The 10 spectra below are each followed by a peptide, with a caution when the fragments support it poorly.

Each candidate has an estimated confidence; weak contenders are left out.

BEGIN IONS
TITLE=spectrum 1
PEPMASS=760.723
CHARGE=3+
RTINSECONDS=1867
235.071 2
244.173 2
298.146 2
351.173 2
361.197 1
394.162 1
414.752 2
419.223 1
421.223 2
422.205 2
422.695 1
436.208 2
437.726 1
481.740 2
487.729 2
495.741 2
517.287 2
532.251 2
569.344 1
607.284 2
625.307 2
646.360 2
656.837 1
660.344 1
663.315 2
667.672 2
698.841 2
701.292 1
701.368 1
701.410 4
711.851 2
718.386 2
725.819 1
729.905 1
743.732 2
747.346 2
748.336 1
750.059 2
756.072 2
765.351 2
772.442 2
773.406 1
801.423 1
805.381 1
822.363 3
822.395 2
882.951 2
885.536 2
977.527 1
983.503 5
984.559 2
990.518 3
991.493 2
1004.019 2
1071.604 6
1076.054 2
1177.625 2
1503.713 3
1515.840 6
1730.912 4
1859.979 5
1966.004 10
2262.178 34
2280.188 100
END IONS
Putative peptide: EK(cam)YETNPALYGELAKGQSPK (confidence 0.25); (cam)-EKYETNPALYGELAKGQSPK (confidence 0.10)
Matched peaks under the best match:
m/z 414.752: y8++
m/z 607.284: b4
m/z 729.905: y14++
m/z 822.363: b6
m/z 882.951: b15++
m/z 983.503: y18++
m/z 1076.054: y19++
m/z 1177.625: y11
m/z 1966.004: y18

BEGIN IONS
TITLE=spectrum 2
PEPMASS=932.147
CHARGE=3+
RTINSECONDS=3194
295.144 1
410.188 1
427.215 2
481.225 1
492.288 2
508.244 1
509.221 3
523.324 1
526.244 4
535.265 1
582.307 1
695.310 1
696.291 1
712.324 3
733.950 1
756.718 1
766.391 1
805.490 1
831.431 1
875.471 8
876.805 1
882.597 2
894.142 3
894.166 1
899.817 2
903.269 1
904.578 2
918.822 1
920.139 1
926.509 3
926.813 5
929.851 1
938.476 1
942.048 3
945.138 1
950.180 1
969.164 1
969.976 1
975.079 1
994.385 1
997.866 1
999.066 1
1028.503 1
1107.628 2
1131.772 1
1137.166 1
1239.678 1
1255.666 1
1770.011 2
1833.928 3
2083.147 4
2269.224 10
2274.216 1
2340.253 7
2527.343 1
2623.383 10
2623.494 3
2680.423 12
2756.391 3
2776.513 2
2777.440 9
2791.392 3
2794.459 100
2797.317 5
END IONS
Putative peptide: NGPWAWSNIDTSKVNYGVTVLPTFK (confidence 0.90)
Elemental formula: C130H192N32O37 | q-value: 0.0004
Matched peaks:
m/z 492.288: y4
m/z 508.244: b5-H2O
m/z 509.221: b5-NH3
m/z 526.244: b5
m/z 695.310: b6-NH3
m/z 712.324: b6
m/z 805.490: y7
m/z 894.142: y24+++
m/z 904.578: y8
m/z 1107.628: y10-NH3
m/z 2083.147: y19
m/z 2269.224: y20
m/z 2340.253: y21
m/z 2623.383: y23
m/z 2680.423: y24
m/z 2794.459: p

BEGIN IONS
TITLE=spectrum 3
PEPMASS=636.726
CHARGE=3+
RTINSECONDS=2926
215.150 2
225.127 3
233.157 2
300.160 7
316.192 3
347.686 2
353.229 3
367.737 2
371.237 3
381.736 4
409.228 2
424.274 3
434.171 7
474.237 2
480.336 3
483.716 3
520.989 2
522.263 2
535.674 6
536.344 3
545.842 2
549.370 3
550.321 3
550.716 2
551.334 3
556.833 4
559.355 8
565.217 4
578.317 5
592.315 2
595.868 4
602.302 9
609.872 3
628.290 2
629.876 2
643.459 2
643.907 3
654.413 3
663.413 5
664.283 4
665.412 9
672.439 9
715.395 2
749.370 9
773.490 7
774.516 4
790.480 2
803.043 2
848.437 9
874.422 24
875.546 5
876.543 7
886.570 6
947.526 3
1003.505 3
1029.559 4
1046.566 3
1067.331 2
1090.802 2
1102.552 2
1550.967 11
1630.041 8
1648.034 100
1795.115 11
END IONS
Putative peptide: IFPPKPKDVLTITLTPK (confidence 0.90)
Elemental formula: C92H154N20O23 | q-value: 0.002
Matched peaks:
m/z 316.192: TIT internal
m/z 559.355: y5
m/z 609.872: b11-H2O++
m/z 654.413: y12-H2O++
m/z 663.413: y12++
m/z 665.412: PKPKDV internal
m/z 672.439: y6
m/z 773.490: y7
m/z 886.570: y8
m/z 1550.967: y14
m/z 1630.041: y15-H2O
m/z 1648.034: y15
m/z 1795.115: y16

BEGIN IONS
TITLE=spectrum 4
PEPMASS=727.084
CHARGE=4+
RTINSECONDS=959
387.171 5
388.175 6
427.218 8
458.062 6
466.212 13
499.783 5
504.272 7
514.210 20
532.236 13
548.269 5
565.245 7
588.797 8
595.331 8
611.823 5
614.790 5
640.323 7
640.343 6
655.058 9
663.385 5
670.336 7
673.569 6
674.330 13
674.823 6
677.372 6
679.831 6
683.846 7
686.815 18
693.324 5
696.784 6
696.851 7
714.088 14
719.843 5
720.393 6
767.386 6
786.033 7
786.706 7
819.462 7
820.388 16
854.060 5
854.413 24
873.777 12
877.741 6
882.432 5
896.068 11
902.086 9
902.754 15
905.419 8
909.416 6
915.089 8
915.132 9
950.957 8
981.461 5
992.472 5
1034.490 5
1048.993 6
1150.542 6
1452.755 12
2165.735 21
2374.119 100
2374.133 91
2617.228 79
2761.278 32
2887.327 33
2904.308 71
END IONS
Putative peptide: (cam)-SGSGWSSSRGPYESGSGHSSGLGHRESR (confidence 0.25)
Matched peaks:
m/z 427.218: y12+++
m/z 466.212: b9-H2O++
m/z 514.210: b5-H2O
m/z 640.323: y12++
m/z 655.058: y25++++
m/z 683.846: y13++
m/z 820.388: y16++
m/z 902.086: y26+++
m/z 2374.119: y23
m/z 2617.228: y25
m/z 2761.278: y27

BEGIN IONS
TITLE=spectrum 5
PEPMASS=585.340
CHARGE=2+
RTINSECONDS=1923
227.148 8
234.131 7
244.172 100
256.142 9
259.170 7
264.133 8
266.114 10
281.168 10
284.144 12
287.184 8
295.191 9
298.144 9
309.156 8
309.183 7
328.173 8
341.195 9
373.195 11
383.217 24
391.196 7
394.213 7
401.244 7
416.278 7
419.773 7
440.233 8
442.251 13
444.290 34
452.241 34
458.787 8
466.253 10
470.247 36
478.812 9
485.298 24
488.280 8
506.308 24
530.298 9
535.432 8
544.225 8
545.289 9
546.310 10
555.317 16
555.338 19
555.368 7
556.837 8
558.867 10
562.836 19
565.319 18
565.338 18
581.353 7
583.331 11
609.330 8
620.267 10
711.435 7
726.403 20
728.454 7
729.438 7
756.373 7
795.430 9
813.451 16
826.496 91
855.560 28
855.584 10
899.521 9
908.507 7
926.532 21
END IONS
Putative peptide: unknown

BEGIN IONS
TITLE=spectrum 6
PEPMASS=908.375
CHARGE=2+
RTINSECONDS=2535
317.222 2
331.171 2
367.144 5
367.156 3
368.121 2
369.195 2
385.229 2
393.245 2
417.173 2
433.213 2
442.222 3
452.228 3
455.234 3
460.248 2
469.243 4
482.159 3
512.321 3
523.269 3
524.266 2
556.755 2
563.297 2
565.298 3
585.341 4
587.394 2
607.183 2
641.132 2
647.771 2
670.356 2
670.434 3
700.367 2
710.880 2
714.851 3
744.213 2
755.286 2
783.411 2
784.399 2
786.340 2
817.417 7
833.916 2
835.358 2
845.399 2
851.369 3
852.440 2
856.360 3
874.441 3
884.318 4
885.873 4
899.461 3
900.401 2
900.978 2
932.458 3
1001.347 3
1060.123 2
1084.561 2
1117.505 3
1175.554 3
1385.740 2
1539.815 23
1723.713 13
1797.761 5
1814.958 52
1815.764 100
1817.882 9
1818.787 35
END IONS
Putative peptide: (cam)-GHDDLC(cam)EDFFAYNR (confidence 0.20); GH(cam)DDLC(cam)EDFFAYNR (confidence 0.15)
Matched peaks under the best match:
m/z 367.144: b3
m/z 452.228: y3
m/z 482.159: b4
m/z 523.269: y4
m/z 755.286: b6
m/z 817.417: y6
m/z 851.369: y13++
m/z 884.318: b7
m/z 1815.764: p

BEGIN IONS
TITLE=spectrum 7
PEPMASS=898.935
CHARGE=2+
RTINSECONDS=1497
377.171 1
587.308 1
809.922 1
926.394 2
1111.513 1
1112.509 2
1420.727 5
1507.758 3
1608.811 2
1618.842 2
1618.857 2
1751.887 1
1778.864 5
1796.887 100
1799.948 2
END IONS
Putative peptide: TSTSPIVK(cam)SFNRNEC(cam) (confidence 0.40)
Matched peaks:
m/z 377.171: b4
m/z 587.308: b6
m/z 809.922: b14++
m/z 926.394: y7
m/z 1111.513: y8
m/z 1420.727: y11
m/z 1507.758: y12
m/z 1608.811: y13
m/z 1618.842: b14
m/z 1796.887: p

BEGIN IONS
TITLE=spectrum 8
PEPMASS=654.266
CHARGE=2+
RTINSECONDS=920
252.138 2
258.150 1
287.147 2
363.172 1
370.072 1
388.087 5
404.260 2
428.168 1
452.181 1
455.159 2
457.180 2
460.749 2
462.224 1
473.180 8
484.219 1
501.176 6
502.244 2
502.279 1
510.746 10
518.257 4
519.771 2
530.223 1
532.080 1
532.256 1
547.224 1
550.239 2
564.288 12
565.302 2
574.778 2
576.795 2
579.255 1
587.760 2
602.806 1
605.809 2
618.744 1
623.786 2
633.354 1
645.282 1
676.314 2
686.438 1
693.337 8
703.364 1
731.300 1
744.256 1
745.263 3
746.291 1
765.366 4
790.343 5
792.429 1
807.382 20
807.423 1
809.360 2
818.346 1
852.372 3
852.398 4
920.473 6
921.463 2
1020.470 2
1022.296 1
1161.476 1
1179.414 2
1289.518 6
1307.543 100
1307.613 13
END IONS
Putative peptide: C(pyrocam)EDINEC(cam)KEK (confidence 0.40)
Matched peaks:
m/z 258.150: y2-H2O
m/z 370.072: b3-H2O
m/z 388.087: b3
m/z 404.260: y3
m/z 473.180: a4
m/z 501.176: b4
m/z 518.257: y8++
m/z 564.288: y4
m/z 645.282: p-H2O++
m/z 676.314: y5-NH3
m/z 693.337: y5
m/z 744.256: b6
m/z 790.343: y6-NH3
m/z 807.382: y6
m/z 920.473: y7
m/z 1307.543: p

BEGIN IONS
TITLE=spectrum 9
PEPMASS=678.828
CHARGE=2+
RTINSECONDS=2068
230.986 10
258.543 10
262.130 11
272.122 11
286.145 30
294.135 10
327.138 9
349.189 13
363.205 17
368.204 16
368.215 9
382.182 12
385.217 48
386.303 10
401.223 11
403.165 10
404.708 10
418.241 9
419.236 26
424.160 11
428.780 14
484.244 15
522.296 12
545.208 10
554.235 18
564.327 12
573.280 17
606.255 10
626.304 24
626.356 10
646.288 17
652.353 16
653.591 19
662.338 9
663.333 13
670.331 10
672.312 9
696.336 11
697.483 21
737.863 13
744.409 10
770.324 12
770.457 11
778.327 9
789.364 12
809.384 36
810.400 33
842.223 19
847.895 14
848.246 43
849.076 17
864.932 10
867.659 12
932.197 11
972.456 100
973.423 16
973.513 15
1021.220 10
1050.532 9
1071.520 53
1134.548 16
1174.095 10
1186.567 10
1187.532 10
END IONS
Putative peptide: (cam)-IDVYFNEASGGK (confidence 0.15); ID(cam)VYFNEASGGK (confidence 0.10)
Matched peaks under the best match:
m/z 286.145: b2
m/z 809.384: b6
m/z 972.456: y9
m/z 1071.520: y10

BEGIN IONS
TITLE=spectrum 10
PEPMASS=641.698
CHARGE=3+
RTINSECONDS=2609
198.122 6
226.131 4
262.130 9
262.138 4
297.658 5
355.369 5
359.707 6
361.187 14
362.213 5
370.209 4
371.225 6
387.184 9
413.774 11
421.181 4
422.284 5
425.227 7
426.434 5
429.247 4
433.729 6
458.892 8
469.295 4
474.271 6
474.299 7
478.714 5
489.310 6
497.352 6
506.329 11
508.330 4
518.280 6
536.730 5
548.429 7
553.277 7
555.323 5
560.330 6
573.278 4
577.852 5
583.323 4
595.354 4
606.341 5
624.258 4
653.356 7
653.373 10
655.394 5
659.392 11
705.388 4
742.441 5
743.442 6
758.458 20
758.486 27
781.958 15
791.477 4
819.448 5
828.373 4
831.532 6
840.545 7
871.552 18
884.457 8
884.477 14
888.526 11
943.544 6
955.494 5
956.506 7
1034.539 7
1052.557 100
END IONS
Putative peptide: FNVLK(cam)VIPAGSSSSFGKK (confidence 0.40)
Matched peaks:
m/z 361.187: b3
m/z 371.225: b6-NH3++
m/z 433.729: y9-H2O++
m/z 474.271: b4
m/z 497.352: VLK(cam)V internal
m/z 583.323: y12++
m/z 653.356: y6
m/z 659.392: b5
m/z 758.458: b6
m/z 781.958: y15++
m/z 871.552: b7
m/z 884.457: y9
m/z 888.526: y17++
m/z 955.494: y10
m/z 1034.539: y11-H2O
m/z 1052.557: y11

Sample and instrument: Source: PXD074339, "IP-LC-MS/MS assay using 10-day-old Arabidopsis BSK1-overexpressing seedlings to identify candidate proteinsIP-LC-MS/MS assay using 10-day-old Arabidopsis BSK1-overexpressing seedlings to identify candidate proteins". Organism: Arabidopsis thaliana. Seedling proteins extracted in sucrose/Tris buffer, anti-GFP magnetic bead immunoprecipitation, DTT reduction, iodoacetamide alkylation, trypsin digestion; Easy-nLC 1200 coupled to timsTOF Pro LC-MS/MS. Conditions of this sample: material: seedlings; time: 10 days; extract: anti-GFP immunoprecipitation. Proteolysis: trypsin. The measurements used timsTOF Pro as the mass spectrometer and CID for fragmentation.